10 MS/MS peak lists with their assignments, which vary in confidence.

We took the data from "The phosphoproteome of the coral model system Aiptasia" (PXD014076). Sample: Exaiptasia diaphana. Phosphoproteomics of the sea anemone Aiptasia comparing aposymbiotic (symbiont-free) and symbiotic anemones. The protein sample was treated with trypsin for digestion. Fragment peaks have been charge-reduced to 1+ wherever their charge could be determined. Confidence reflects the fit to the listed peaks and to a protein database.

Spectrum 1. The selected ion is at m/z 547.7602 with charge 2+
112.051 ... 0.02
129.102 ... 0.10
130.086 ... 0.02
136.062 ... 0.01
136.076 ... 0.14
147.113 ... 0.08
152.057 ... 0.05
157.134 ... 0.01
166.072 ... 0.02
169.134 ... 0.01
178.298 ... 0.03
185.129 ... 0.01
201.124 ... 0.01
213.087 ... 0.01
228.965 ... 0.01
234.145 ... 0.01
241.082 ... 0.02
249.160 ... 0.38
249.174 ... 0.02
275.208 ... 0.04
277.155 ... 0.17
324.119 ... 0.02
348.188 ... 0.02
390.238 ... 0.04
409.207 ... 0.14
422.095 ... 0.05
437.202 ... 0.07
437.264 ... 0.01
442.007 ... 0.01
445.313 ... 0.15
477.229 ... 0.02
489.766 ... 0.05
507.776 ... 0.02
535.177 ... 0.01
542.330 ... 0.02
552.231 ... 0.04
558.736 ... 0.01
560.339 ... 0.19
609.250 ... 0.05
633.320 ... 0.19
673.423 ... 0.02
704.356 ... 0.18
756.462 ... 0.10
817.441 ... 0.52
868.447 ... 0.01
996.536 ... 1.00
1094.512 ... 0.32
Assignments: 147.113 -> y1+ | 275.208 -> y2+ | 445.313 -> y4+ | 560.339 -> y5+ | 673.423 -> y6+ | 241.082 -> b2+ | 422.095 -> b3+ | 535.177 -> b4+ | 129.102 -> y1-H2O+ | 130.086 -> y1-NH3+ | 542.330 -> y5-H2O+ | 756.462 -> y7-H3PO4+ | 324.119 -> b3-H3PO4+ | 437.202 -> b4-H3PO4+ | 552.231 -> b5-H3PO4+ | 609.250 -> b6-H3PO4+ | 213.087 -> a2+ | 1094.512 -> precursor+
Suggested sequence: [Gln->pyro-Glu]-QET[Phospho]LDGLKK
Confidence: 0.99
Modifications: cyclisation to pyroglutamate on the N-terminus and phosphorylation on T3 | Error: +0.2 ppm | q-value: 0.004 | Neutral mass: 1093.506 Da

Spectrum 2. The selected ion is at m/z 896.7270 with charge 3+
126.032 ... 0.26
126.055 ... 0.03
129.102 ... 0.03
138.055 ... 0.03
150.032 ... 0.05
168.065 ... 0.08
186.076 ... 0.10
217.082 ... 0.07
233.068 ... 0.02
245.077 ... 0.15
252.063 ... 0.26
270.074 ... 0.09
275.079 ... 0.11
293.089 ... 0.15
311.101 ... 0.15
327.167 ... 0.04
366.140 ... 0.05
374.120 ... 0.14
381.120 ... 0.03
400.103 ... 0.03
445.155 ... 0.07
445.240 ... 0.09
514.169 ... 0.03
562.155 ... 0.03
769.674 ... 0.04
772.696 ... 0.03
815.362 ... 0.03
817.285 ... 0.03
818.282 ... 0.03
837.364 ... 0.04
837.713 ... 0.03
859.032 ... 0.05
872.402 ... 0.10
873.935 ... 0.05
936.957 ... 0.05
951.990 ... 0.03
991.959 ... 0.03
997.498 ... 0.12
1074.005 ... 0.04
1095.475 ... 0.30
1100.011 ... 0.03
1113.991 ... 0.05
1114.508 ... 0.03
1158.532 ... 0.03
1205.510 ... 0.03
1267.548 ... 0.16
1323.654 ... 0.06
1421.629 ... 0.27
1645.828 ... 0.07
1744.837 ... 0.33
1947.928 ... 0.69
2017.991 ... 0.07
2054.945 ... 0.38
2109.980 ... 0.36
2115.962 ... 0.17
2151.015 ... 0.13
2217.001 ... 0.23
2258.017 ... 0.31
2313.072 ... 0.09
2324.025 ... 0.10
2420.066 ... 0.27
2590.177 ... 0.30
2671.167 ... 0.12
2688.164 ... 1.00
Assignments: 445.240 -> y4+ | 1095.475 -> y9+ | 1421.629 -> y12+ | 872.402 -> y15++ | 2115.962 -> y18+ | 245.077 -> b2+ | 374.120 -> b3+ | 445.155 -> b4+ | 817.285 -> b7+ | 1267.548 -> b11+ | 129.102 -> y1-H2O+ | 997.498 -> y9-H3PO4+ | 1205.510 -> y10-H2O+ | 1323.654 -> y12-H3PO4+ | 815.362 -> y14-NH3++ | 1645.828 -> y15-H3PO4+ | 951.990 -> y17-H3PO4++ | 991.959 -> y17-H2O++ | 2017.991 -> y18-H3PO4+ | 1113.991 -> y19-NH3++ | 837.364 -> b15-NH3++ | 217.082 -> a2+ | 2688.164 -> precursor+ | 327.167 -> int QPT
Suggested sequence: DEEAQDEKPPQPTQPEEKS[Phospho]PSNK
Confidence: 0.90
Modifications: phosphorylation on S19 | Error: -0.3 ppm | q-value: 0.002 | Protein: GYF domain-containing protein (A0A913YUP2) | Protein's organism: Exaiptasia diaphana | Neutral mass: 2687.159 Da

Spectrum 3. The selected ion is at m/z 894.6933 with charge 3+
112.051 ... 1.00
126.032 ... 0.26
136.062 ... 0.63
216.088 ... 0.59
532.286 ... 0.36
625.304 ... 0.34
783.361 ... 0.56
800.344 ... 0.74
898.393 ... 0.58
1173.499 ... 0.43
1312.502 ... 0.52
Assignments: 625.304 -> y5+ | 783.361 -> y7+ | 898.393 -> y8+ | 1173.499 -> b9+ | 800.344 -> b6-H2O+
Suggested sequence: RVS[Phospho]FTFPEEVDT[Phospho]DTDSADSFTR
Confidence: 0.20
Could also be: RVS[Phospho]FT[Phospho]FPEEVDTDTDSADSFTR (confidence 0.20); RVSFT[Phospho]FPEEVDT[Phospho]DTDSADSFTR (confidence 0.15)
Same sequence; the site is what is uncertain.
Neutral mass: 2681.058 Da

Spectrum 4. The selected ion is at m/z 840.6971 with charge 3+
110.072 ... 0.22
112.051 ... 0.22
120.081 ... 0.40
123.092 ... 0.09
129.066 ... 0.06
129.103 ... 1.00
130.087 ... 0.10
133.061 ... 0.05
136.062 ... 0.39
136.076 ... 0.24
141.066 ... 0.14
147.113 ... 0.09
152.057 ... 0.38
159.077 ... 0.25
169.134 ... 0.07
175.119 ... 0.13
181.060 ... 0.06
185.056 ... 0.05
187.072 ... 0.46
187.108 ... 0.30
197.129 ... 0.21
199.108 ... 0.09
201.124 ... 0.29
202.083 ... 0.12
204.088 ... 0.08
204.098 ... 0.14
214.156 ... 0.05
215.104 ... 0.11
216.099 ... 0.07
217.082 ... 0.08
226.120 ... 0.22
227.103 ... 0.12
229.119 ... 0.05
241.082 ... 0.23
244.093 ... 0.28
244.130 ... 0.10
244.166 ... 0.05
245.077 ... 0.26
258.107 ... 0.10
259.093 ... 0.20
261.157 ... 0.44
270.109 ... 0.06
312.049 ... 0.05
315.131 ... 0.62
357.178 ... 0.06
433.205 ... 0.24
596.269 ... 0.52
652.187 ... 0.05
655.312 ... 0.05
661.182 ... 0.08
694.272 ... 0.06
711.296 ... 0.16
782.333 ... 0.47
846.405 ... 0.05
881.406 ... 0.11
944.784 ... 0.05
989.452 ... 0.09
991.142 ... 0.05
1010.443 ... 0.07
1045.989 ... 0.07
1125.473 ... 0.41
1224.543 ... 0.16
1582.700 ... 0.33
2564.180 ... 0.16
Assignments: 147.113 -> y1+ | 261.157 -> y2+ | 433.205 -> y4+ | 596.269 -> y5+ | 711.296 -> y6+ | 782.333 -> y7+ | 881.406 -> y8+ | 1010.443 -> y9+ | 1125.473 -> y10+ | 1224.543 -> y11+ | 187.072 -> b2+ | 315.131 -> b3+ | 129.103 -> y1-H2O+ | 130.087 -> y1-NH3+ | 244.130 -> y2-NH3+ | 694.272 -> y6-NH3+ | 159.077 -> a2+ | 357.178 -> int DQL | 136.076 -> immonium Y
Suggested sequence: ADQLGS[Phospho]NSSLDKVDEVADYGDNK
Confidence: 0.50
Could also be: ADQLGSNSS[Phospho]LDKVDEVADYGDNK (confidence 0.25); ADQLGSNS[Phospho]SLDKVDEVADYGDNK (confidence 0.25)
Same sequence; the site is what is uncertain.
Protein: Signal-induced proliferation-associated 1-like protein 3 (A0A913Y7G8) | Protein's organism: Exaiptasia diaphana | Neutral mass: 2519.069 Da

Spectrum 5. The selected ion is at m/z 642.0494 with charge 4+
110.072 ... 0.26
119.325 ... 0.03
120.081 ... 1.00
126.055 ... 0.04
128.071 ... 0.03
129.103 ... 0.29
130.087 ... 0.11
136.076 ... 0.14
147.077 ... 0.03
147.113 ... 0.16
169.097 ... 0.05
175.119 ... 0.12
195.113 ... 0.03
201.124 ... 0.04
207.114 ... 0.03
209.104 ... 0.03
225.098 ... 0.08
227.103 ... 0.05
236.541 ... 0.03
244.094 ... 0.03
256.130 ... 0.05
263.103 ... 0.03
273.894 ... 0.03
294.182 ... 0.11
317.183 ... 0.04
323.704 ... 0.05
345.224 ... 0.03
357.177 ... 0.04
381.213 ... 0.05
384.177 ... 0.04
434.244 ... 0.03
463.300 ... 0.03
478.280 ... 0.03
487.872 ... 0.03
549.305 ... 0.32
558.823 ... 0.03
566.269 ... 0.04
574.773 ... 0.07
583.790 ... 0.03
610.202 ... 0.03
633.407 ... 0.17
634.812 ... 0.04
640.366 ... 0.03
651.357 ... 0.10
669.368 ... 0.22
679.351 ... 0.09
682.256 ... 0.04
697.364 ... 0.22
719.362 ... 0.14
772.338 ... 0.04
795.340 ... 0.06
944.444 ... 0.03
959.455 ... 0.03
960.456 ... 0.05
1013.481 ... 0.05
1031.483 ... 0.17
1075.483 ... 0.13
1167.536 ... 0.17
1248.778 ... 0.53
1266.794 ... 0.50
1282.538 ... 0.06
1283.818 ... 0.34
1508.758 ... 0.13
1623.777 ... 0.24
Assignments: 147.113 -> y1+ | 294.182 -> y2+ | 381.213 -> y3+ | 549.305 -> y5+ | 944.444 -> y8+ | 1031.483 -> y9+ | 719.362 -> y13++ | 1508.758 -> y14+ | 1623.777 -> y15+ | 682.256 -> b6+ | 795.340 -> b7+ | 129.103 -> y1-H2O+ | 130.087 -> y1-NH3+ | 434.244 -> y4-H2O+ | 244.094 -> b3-H3PO4+ | 697.364 -> b7-H3PO4+ | 959.455 -> b9-H3PO4+ | 169.097 -> int PA | 201.124 -> int SL | 225.098 -> int HS | 227.103 -> int EP | 256.130 -> int PAS | 263.103 -> int FD | 357.177 -> int DAGL | 110.072 -> immonium H | 120.081 -> immonium F
Suggested sequence: SS[Phospho]SRPSLFDAGLVHSHEEPASFK
Confidence: 0.30
Could also be: S[Phospho]SSRPSLFDAGLVHSHEEPASFK (confidence 0.30); SSS[Phospho]RPSLFDAGLVHSHEEPASFK (confidence 0.30); SSSRPS[Phospho]LFDAGLVHSHEEPASFK (confidence 0.10)
Same sequence; the site is what is uncertain.
Protein: SH3 and multiple ankyrin repeat domains protein 2-like (A0A913XE25) | Protein's organism: Exaiptasia diaphana | Neutral mass: 2564.168 Da

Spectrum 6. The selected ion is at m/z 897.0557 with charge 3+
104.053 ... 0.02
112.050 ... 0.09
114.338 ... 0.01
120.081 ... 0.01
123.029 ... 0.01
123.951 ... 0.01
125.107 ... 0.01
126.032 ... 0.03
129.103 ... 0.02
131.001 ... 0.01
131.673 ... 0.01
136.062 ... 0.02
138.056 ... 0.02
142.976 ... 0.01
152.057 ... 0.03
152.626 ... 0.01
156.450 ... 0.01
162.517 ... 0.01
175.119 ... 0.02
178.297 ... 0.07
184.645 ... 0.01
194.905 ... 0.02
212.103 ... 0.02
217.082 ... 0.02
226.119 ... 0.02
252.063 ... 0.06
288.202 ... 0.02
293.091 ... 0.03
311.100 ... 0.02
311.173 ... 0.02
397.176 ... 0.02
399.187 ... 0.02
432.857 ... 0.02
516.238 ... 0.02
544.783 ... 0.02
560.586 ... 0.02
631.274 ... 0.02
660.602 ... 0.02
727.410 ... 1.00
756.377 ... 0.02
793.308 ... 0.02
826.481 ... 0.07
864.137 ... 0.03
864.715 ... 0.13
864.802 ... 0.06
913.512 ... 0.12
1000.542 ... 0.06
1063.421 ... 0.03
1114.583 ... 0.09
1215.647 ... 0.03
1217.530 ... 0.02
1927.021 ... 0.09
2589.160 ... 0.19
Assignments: 175.119 -> y1+ | 288.202 -> y2+ | 727.410 -> y6+ | 826.481 -> y7+ | 913.512 -> y8+ | 1000.542 -> y9+ | 1114.583 -> y10+ | 217.082 -> b2+ | 756.377 -> y14-NH3++ | 1063.421 -> b10-H3PO4+ | 212.103 -> int PN | 311.173 -> int VPN | 104.053 -> immonium M
Suggested sequence: TDMTSESLS[Phospho]EPDTTNSSVPNVEIR
Confidence: 0.30
Could also be: TDMTSES[Phospho]LSEPDTTNSSVPNVEIR (confidence 0.20); TDMTS[Phospho]ESLSEPDTTNSSVPNVEIR (confidence 0.15); TDMT[Phospho]SESLSEPDTTNSSVPNVEIR (confidence 0.10)
Same sequence; the site is what is uncertain.
Neutral mass: 2688.145 Da

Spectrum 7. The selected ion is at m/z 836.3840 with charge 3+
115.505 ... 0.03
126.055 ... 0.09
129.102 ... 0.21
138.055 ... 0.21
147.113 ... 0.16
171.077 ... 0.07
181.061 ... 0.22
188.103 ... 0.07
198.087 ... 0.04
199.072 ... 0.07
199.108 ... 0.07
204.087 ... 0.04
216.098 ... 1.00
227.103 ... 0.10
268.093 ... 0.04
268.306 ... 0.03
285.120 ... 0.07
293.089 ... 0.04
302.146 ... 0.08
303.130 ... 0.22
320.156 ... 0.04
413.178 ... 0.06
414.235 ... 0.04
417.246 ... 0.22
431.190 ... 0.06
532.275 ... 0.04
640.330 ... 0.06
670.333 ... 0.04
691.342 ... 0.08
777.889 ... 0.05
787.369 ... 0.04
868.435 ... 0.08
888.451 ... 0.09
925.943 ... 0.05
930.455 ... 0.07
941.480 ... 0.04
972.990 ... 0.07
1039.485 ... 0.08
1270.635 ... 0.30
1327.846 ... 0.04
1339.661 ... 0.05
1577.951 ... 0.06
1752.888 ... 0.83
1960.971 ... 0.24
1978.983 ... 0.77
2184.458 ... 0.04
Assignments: 147.113 -> y1+ | 417.246 -> y4+ | 532.275 -> y5+ | 930.455 -> y9+ | 1270.635 -> y12+ | 925.943 -> y17++ | 216.098 -> b2+ | 303.130 -> b3+ | 431.190 -> b4+ | 129.102 -> y1-H2O+ | 1339.661 -> y13-H3PO4+ | 670.333 -> y13-H3PO4++ | 1752.888 -> y17-H3PO4+ | 1978.983 -> y19-H3PO4+ | 198.087 -> b2-H2O+ | 199.072 -> b2-NH3+ | 285.120 -> b3-H2O+ | 413.178 -> b4-H2O+ | 188.103 -> a2+ | 199.108 -> int PT | 227.103 -> int PE | 414.235 -> int PTSK | 640.330 -> int PEPTSK
Suggested sequence: SQSQPEPTSKS[Phospho]PSRPSVDDNGVK
Confidence: 0.98
Modifications: phosphorylation on S11 | Error: -1.4 ppm | Protein: SAM domain-containing protein (A0A913XL87) | Protein's organism: Exaiptasia diaphana | Neutral mass: 2506.130 Da

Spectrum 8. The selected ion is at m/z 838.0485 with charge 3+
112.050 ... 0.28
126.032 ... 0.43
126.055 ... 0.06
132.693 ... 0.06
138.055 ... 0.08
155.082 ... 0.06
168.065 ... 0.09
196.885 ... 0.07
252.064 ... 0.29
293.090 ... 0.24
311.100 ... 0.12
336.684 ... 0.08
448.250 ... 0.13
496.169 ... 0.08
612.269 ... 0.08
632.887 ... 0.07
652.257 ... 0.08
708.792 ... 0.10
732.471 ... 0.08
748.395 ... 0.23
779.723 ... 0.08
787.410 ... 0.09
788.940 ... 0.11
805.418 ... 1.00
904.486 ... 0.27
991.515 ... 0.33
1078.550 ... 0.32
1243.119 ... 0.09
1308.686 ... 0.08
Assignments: 448.250 -> y4+ | 748.395 -> y7+ | 805.418 -> y8+ | 904.486 -> y9+ | 991.515 -> y10+ | 1078.550 -> y11+ | 787.410 -> y8-H2O+ | 612.269 -> b13-H3PO4++ | 652.257 -> b13-H2O++ | 708.792 -> b14-H2O++
Suggested sequence: TDGGVSHS[Phospho]PSQTSLSSVGSNVSVSR
Confidence: 0.45
Could also be: TDGGVS[Phospho]HSPSQTSLSSVGSNVSVSR (confidence 0.10); TDGGVSHSPS[Phospho]QTSLSSVGSNVSVSR (confidence 0.10); T[Phospho]DGGVSHSPSQTSLSSVGSNVSVSR (confidence 0.10)
Same sequence; the site is what is uncertain.
Neutral mass: 2511.124 Da

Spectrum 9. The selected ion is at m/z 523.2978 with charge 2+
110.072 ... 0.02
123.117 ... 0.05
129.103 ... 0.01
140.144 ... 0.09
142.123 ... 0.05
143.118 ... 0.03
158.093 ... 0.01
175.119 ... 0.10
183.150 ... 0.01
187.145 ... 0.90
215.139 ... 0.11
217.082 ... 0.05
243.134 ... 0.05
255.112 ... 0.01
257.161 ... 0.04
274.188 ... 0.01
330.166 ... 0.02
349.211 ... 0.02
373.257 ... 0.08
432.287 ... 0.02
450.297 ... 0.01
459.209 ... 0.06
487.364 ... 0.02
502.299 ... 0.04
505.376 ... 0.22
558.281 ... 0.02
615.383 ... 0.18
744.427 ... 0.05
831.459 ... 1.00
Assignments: 175.119 -> y1+ | 274.188 -> y2+ | 373.257 -> y3+ | 502.299 -> y4+ | 615.383 -> y5+ | 744.427 -> y6+ | 831.459 -> y7+ | 215.139 -> b2+ | 158.093 -> y1-NH3+ | 257.161 -> y2-NH3+ | 187.145 -> a2+ | 217.082 -> int SE | 243.134 -> int EL | 330.166 -> int ISE | 459.209 -> int SELE
Suggested sequence: TISELEVVR
Confidence: 0.99
Modifications: none | Error: -0.5 ppm | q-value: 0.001 | Neutral mass: 1044.581 Da

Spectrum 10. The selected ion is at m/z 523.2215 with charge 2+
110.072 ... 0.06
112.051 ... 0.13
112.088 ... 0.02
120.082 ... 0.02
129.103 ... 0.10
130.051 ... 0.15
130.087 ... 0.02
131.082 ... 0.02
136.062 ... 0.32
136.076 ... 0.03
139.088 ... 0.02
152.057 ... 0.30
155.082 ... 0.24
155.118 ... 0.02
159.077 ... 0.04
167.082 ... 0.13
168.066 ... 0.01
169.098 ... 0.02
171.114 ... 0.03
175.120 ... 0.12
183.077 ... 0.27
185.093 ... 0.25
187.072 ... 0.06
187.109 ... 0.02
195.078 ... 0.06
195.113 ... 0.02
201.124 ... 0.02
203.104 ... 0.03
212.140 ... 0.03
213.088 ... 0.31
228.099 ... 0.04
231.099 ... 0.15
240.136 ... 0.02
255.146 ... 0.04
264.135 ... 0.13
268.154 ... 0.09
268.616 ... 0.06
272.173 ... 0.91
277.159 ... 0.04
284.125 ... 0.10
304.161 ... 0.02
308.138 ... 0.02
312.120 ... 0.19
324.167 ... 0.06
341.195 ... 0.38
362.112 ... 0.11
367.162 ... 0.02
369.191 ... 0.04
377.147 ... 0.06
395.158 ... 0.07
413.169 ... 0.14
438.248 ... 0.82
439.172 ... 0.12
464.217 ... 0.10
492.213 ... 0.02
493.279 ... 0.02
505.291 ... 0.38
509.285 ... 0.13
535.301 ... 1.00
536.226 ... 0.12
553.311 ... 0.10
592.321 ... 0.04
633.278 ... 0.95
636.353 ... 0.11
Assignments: 175.120 -> y1+ | 272.173 -> y2+ | 439.172 -> y3+ | 536.226 -> y4+ | 268.616 -> y4++ | 633.278 -> y5+ | 183.077 -> b2+ | 312.120 -> b3+ | 413.169 -> b4+ | 255.146 -> y2-NH3+ | 341.195 -> y3-H3PO4+ | 438.248 -> y4-H3PO4+ | 535.301 -> y5-H3PO4+ | 268.154 -> y5-H3PO4++ | 308.138 -> y5-H2O++ | 636.353 -> y6-H3PO4+ | 395.158 -> b4-H2O+ | 492.213 -> b5-H2O+ | 155.082 -> a2+ | 284.125 -> a3+ | 195.113 -> int PP | 203.104 -> int ET-CO | 213.088 -> int ET-H2O | 231.099 -> int ET | 362.112 -> int PPS[Phospho] | 112.088 -> immonium R-NH3
Suggested sequence: [Gln->pyro-Glu]-QAETPPS[Phospho]PR
Confidence: 0.99
Modifications: cyclisation to pyroglutamate on the N-terminus and phosphorylation on S7 | Error: +0.7 ppm | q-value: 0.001 | Protein: Uncharacterized protein (A0A913X7T8) | Protein's organism: Exaiptasia diaphana | Neutral mass: 1044.428 Da